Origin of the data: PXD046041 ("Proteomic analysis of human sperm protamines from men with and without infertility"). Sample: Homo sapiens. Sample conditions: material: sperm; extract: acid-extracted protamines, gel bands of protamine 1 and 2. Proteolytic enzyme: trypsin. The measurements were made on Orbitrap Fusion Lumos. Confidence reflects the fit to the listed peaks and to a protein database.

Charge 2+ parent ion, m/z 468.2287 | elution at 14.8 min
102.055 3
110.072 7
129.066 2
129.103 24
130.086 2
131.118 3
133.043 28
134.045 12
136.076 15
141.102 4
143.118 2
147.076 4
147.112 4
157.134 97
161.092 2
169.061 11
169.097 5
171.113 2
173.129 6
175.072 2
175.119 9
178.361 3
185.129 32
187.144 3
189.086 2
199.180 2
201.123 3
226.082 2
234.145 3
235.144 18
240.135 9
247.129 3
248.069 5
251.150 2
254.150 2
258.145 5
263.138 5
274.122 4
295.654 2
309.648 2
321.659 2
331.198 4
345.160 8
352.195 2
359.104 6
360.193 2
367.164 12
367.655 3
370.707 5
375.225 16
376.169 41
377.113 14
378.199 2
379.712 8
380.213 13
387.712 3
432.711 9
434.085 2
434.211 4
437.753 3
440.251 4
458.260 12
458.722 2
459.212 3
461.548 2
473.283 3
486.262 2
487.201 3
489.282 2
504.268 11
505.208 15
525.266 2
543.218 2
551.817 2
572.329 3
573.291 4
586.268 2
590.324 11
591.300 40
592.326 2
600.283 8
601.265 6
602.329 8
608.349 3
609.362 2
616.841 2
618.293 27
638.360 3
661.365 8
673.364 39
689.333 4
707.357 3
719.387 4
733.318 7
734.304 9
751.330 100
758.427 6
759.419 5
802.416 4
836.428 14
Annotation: 102.055: Imm-E | 133.043: Imm-C(cam) | 134.045: y1 | 157.134: a2 | 185.129: b2 | 240.135: internal EK-H2O | 247.129: y2 | 248.069: internal C[+57.0215]S | 258.145: internal EK | 274.122: internal LC[+57.0215] | 345.160: b3 | 359.104: internal C[+57.0215]SE-H2O | 367.164: y6-H2O^2 | 367.655: y6-NH3^2 | 375.225: y3 | 376.169: y6^2 | 377.113: internal C[+57.0215]SE | 432.711: y7^2 | 458.260: internal SEKL | 486.262: y4-H2O | 504.268: y4 | 505.208: internal C[+57.0215]SEK | 573.291: y5-H2O | 591.300: y5 | 689.333: b6 | 733.318: y6-H2O | 734.304: y6-NH3 | 751.330: y6 | 802.416: b7
Candidates:
1) ALC[+57.0215]SEKLD (prob. 0.99)
Mods: carbamidomethylation on C3; Molecular formula: C38H66N10O15S; Mass error: -0.1 ppm; Explained intensity: 57%; Cleavages seen: 7 of 7; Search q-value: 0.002; Protein: Alpha-lactalbumin (LALBA, P00711); Location: 128-135; Species: Bos taurus